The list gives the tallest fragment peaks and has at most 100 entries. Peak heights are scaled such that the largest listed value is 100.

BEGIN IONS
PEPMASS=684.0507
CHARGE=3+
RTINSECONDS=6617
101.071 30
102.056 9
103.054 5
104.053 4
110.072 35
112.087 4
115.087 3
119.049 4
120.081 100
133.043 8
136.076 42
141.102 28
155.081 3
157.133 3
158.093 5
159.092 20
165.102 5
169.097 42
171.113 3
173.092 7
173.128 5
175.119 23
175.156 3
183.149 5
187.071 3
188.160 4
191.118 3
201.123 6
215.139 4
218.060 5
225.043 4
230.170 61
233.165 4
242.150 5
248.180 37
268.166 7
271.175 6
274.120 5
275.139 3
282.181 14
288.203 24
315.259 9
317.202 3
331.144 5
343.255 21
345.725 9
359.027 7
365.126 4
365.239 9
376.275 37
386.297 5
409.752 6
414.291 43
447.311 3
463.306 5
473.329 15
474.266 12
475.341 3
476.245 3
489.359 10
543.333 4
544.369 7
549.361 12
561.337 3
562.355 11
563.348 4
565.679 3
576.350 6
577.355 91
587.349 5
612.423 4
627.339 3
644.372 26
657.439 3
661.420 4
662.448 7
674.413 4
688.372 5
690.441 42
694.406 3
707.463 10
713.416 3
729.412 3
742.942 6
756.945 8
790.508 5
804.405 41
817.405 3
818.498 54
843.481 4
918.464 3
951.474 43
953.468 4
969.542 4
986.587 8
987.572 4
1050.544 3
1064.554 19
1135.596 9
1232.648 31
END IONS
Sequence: (+229.16)-LAYLQPALFC(+57.02)GLGELR
Est. probability: 0.99
Mods: a TMT 6/10/11-plex tag on the N-terminus and carbamidomethylation on C10; Error: +0.9 ppm; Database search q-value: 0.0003; Protein match: Insulin-like growth factor-binding protein complex acid labile subunit (IGFALS, A0AAA9TBM6); Species: Bos taurus; Order not fixed by the main ion series: G13-E14
Identified fragments: imm. Q 101.071, imm. E 102.056, imm. R-NH3 112.087, imm. F 120.081, imm. C(cam) 133.043, imm. Y 136.076, int. PA-CO 141.102, y1-NH3 158.093, int. PA 169.097, int. GL 171.113, y1 175.119, int. GE 187.071, int. C(+57.02)G 218.060, cleaved tag 230.170, int. LQ 242.150, y2-NH3 271.175, int. PAL 282.181, y2 288.203, a1 315.259, int. C(+57.02)GL 331.144, b1 343.255, int. FC(+57.02)G 365.126, a2 386.297, b2 414.291, y4 474.266, y8++ 476.245, a3 549.361, b3 577.355, y5 587.349, y6-NH3 627.339, y6 644.372, a4 662.448, b4 690.441, y7 804.405, b5 818.498, y8 951.474, b7 986.587, y9 1064.554, y10 1135.596, y11 1232.648

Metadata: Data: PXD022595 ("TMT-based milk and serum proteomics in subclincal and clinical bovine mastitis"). Origin (species): Bos taurus. Sample details: material: serum. Proteins were subjected to digestion with trypsin. Data acquired on Q Exactive.